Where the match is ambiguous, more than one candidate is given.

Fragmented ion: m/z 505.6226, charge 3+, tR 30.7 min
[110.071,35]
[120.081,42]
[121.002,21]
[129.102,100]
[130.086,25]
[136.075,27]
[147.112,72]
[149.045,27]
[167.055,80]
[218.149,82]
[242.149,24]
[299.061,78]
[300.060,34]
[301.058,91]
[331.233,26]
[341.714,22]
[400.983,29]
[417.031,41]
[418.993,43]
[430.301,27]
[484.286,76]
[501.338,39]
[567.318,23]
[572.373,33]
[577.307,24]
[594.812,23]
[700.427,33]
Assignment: KQGGITTEQAAVIAK (confidence 0.99)
PTMs: none
Elemental formula: C65H115N19O22
Theoretical neutral mass: 1513.8464 Da
Precursor mass error: -0.3 ppm
Explained intensity: 51%
Taxon: Xenopus laevis
Neutral mass: 1513.846 Da
Order taken from the database: K1-I5, T6-E8
Annotated peaks:
120.081 b2-H2O++
129.102 y1-H2O
130.086 y1-NH3
147.112 y1
218.149 y2
242.149 int AAV
331.233 y3
430.301 y4
484.286 b5
501.338 y5
567.318 b6-H2O
572.373 y6
700.427 y7

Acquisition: Taxon: Xenopus laevis. The study asks which phosphatase dephosphorylates Arpp19 at serine 109 to release Xenopus oocytes from prophase arrest in response to progesterone, and identifies PP2A-B55δ. Proteomic analysis by LC-MS/MS was used in support of this work. Proteins were digested with trypsin. Spectra were acquired on Q Exactive Plus.